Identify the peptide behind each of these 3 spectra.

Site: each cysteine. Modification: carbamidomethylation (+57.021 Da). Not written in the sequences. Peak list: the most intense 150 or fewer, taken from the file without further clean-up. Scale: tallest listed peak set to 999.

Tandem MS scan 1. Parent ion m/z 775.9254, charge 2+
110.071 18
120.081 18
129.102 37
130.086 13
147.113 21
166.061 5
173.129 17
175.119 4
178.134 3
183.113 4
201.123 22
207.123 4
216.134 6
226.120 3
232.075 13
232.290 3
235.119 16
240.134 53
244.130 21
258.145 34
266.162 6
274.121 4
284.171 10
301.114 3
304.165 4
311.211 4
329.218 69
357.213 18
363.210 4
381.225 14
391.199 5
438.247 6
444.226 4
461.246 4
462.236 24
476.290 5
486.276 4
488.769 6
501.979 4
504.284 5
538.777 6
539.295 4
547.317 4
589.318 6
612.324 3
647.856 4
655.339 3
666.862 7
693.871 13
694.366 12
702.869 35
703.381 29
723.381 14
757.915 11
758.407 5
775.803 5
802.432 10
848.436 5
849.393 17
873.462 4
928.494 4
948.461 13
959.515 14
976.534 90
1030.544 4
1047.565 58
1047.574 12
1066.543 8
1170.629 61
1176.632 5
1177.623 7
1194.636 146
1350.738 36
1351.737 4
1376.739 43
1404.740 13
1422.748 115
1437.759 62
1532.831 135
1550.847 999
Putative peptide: LSGVFAPRPSTGPHK
Confidence in the match: almost certain
Fragment ions: 110.071 [imm. H] | 120.081 [imm. F] | 129.102 [y1-H2O] | 130.086 [y1-NH3] | 147.113 [y1] | 173.129 [a2] | 183.113 [b2-H2O] | 201.123 [b2] | 226.120 [int(SGV-H2O)] | 240.134 [b3-H2O] | 244.130 [int(SGV)] | 258.145 [b3] | 266.162 [y2-H2O] | 284.171 [y2] | 304.165 [int(GVF)] | 329.218 [a4] | 357.213 [b4] | 381.225 [y3] | 391.199 [int(SGVF)] | 438.247 [y4] | 476.290 [a5] | 486.276 [b5-H2O] | 488.769 [y9^2] | 504.284 [b5] | 539.295 [y5] | 666.862 [y13-H2O^2] | 693.871 [b14-H2O^2] | 702.869 [b14^2] | 723.381 [y7] | 959.515 [y9-NH3] | 976.534 [y9] | 1030.544 [y10-NH3] | 1047.574 [y10] | 1170.629 [b12] | 1176.632 [y11-H2O] | 1194.636 [y11] | 1350.738 [y13] | 1351.737 [y13 iso1] | 1376.739 [a14] | 1404.740 [b14] | 1437.759 [y14] | 1550.847 [parent]

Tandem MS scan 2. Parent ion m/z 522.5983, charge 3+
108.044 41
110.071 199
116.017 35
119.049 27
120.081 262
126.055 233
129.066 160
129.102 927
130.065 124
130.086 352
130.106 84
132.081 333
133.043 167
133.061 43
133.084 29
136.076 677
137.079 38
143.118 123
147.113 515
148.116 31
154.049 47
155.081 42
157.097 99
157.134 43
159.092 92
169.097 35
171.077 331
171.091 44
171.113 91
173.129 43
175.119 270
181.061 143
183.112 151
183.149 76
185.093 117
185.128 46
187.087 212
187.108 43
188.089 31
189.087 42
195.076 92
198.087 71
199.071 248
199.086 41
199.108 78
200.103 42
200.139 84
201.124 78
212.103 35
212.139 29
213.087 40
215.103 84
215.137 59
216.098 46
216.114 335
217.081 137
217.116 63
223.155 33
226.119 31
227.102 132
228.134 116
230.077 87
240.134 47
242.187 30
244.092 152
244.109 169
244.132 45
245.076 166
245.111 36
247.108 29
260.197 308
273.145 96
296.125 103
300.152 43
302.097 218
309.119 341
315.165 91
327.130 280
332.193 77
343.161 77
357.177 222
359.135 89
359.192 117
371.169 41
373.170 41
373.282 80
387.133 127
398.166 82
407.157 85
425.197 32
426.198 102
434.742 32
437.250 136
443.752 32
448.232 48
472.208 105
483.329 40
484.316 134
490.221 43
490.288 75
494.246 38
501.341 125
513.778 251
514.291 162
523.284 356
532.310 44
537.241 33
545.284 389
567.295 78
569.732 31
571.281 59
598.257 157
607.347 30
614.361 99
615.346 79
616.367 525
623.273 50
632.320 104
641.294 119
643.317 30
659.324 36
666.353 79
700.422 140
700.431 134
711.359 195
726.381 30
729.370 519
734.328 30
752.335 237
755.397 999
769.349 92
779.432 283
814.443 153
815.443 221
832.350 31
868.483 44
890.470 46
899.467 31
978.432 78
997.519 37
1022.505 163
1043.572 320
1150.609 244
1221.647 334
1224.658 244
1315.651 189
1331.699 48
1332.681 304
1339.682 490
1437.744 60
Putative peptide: ESQAKDQYDQILK
Confidence in the match: almost certain
Fragment ions: 129.102 [y1-H2O] | 130.086 [y1-NH3] | 130.106 [y1-H2O iso1] | 136.076 [imm. Y] | 137.079 [imm. Y iso1] | 147.113 [y1] | 148.116 [y1 iso1] | 189.087 [a2] | 199.071 [b2-H2O] | 217.081 [b2] | 242.187 [y2-H2O] | 260.197 [y2] | 315.165 [int(AKD)] | 327.130 [b3-H2O] | 357.177 [int(DQI)] | 373.282 [y3] | 398.166 [b4-H2O] | 407.157 [int(DQY)] | 483.329 [y4-H2O] | 484.316 [y4-NH3] | 501.341 [y4] | 567.295 [y9-NH3^2] | 616.367 [y5] | 641.294 [b6-H2O] | 666.353 [y11-H2O^2] | 769.349 [b7-H2O] | 779.432 [y6] | 890.470 [y7-NH3] | 1022.505 [y8] | 1150.609 [y9] | 1221.647 [y10] | 1331.699 [y11-H2O] | 1332.681 [y11-NH3]

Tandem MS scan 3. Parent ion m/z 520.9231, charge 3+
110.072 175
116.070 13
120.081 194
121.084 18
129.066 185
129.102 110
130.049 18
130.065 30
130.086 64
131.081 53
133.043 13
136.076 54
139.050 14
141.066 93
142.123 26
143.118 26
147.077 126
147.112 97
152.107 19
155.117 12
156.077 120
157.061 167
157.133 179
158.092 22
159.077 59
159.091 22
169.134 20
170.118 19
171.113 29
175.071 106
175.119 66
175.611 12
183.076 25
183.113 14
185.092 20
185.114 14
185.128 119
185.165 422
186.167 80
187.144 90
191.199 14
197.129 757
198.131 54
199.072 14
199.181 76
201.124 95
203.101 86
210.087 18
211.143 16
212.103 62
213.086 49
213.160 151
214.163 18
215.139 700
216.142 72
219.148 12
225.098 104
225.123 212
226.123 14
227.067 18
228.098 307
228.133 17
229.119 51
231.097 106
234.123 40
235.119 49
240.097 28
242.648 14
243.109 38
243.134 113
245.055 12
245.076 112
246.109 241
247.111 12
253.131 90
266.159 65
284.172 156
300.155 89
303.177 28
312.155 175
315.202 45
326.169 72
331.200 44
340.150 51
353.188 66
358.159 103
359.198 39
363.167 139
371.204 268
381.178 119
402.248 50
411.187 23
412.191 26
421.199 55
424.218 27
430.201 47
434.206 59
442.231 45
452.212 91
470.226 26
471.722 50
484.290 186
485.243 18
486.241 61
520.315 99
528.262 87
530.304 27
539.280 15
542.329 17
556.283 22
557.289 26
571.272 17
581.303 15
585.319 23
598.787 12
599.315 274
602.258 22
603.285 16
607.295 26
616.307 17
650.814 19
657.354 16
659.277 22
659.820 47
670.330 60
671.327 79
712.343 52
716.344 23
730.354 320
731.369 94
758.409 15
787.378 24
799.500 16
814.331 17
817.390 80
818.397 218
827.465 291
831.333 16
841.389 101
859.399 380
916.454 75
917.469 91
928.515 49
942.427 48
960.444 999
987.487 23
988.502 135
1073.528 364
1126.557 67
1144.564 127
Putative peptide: ELSSALTEMDISHK
Confidence in the match: almost certain
Fragment ions: 110.072 [imm. H] | 129.102 [y1-H2O] | 130.086 [y1-NH3] | 131.081 [int(SA-CO)] | 141.066 [int(SA-H2O)] | 147.077 [int(SS-CO)] | 147.112 [y1] | 157.061 [int(SS-H2O)] | 157.133 [int(AL-CO)] | 159.077 [int(SA)] | 175.071 [int(SS)] | 183.113 [int(LS-H2O)] | 185.128 [int(AL)] | 201.124 [int(LS)] | 203.101 [int(TE-CO)] | 213.086 [int(TE-H2O)] | 215.139 [a2] | 216.142 [a2 iso1] | 225.098 [int(SH)] | 225.123 [b2-H2O] | 228.098 [int(SSA-H2O)] | 229.119 [int(DI)] | 231.097 [int(TE)] | 242.648 [y4^2] | 243.134 [b2] | 246.109 [int(SSA)] | 247.111 [int(SSA) iso1] | 266.159 [y2-H2O] | 284.172 [y2] | 312.155 [b3-H2O] | 371.204 [y3] | 421.199 [y7-H2O^2] | 430.201 [y7^2] | 470.226 [b5-H2O] | 471.722 [y8-H2O^2] | 484.290 [y4] | 528.262 [y9-H2O^2] | 581.303 [y5-H2O] | 599.315 [y5] | 607.295 [y11-H2O^2] | 616.307 [y11^2] | 650.814 [y12-H2O^2] | 659.820 [y12^2] | 712.343 [y6-H2O] | 730.354 [y6] | 841.389 [y7-H2O] | 859.399 [y7] | 942.427 [y8-H2O] | 960.444 [y8] | 1073.528 [y9] | 1126.557 [y10-H2O] | 1144.564 [y10]

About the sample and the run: The analysed material came from Nematostella vectensis. enzyme=trypsin. The instrument was Q Exactive. Fragment peaks have been charge-reduced to 1+ wherever their charge could be determined.